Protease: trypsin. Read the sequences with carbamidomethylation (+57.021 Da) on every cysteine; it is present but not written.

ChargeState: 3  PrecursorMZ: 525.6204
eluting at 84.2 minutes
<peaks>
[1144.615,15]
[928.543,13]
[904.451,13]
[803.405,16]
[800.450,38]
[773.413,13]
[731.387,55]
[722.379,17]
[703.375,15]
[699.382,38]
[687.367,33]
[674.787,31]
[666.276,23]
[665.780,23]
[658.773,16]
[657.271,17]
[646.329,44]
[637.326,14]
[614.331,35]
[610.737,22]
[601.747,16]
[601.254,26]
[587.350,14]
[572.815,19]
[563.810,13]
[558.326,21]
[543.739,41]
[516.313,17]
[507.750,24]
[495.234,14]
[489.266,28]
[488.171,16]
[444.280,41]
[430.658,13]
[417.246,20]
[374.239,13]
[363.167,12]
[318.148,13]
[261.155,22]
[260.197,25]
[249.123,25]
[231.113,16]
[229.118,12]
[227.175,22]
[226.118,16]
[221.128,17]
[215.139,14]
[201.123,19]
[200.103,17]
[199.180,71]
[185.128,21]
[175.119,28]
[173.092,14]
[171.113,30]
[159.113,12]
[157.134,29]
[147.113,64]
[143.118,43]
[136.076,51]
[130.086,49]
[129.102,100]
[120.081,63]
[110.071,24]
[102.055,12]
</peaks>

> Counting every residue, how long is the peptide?
A total of 14 residues.

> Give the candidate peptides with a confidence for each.
1. LGIM(ox)TDKIENPSLK	99%

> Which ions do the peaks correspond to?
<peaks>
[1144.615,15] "y10+"
[928.543,13] "y8+"
[904.451,13] "unassigned"
[803.405,16] "unassigned"
[800.450,38] "y7+"
[773.413,13] "unassigned"
[731.387,55] "y13++"
[722.379,17] "y13-H2O++"
[703.375,15] "unassigned"
[699.382,38] "y13-CH4SO++"
[687.367,33] "y6+"
[674.787,31] "unassigned"
[666.276,23] "unassigned"
[665.780,23] "unassigned"
[658.773,16] "unassigned"
[657.271,17] "unassigned"
[646.329,44] "y11++"
[637.326,14] "y11-H2O++"
[614.331,35] "y11-CH4SO++"
[610.737,22] "unassigned"
[601.747,16] "unassigned"
[601.254,26] "unassigned"
[587.350,14] "unassigned"
[572.815,19] "y10++"
[563.810,13] "y10-H2O++"
[558.326,21] "y5+"
[543.739,41] "unassigned"
[516.313,17] "unassigned"
[507.750,24] "unassigned"
[495.234,14] "unassigned"
[489.266,28] "unassigned"
[488.171,16] "unassigned"
[444.280,41] "y4+"
[430.658,13] "unassigned"
[417.246,20] "unassigned"
[374.239,13] "unassigned"
[363.167,12] "unassigned"
[318.148,13] "int. GIM(ox)"
[261.155,22] "unassigned"
[260.197,25] "y2+"
[249.123,25] "unassigned"
[231.113,16] "unassigned"
[229.118,12] "unassigned"
[227.175,22] "unassigned"
[226.118,16] "unassigned"
[221.128,17] "unassigned"
[215.139,14] "unassigned"
[201.123,19] "unassigned"
[200.103,17] "unassigned"
[199.180,71] "unassigned"
[185.128,21] "unassigned"
[175.119,28] "unassigned"
[173.092,14] "unassigned"
[171.113,30] "b2+"
[159.113,12] "unassigned"
[157.134,29] "unassigned"
[147.113,64] "y1+"
[143.118,43] "a2+"
[136.076,51] "unassigned"
[130.086,49] "y1-NH3+"
[129.102,100] "y1-H2O+"
[120.081,63] "unassigned"
[110.071,24] "unassigned"
[102.055,12] "Imm-E"
</peaks>

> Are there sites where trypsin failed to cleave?
1 missed, following K7.

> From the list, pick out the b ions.
b2.